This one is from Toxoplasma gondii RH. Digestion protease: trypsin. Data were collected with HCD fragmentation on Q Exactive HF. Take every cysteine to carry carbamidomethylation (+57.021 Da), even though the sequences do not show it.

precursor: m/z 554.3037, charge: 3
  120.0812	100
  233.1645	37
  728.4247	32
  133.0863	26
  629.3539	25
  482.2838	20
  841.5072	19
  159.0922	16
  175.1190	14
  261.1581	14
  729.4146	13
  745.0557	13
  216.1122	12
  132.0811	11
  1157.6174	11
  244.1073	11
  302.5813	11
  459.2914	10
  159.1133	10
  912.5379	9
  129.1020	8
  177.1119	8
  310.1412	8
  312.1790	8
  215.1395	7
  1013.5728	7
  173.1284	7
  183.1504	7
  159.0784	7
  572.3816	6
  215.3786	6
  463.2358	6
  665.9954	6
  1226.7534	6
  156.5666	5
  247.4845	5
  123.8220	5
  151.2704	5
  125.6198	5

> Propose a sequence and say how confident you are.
{"FLGWGSTAIVFGLHR": "99%"}

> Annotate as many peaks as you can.
* 175.1190 = y1
* 312.1790 = y2
* 482.2838 = y4
* 629.3539 = y5
* 728.4247 = y6
* 841.5072 = y7
* 912.5379 = y8
* 1013.5728 = y9
* 261.1581 = b2
* 233.1645 = a2
* 216.1122 = GW-CO internal
* 244.1073 = GW internal
* 120.0812 = Imm-F
* 159.0922 = Imm-W

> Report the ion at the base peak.
For m/z 120.0812, the assignment is Imm-F: the immonium ion of phenylalanine.

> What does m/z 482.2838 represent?
The peak at m/z 482.2838 comes from y4, that is, the last 4 residues (GLHR), charge 1+.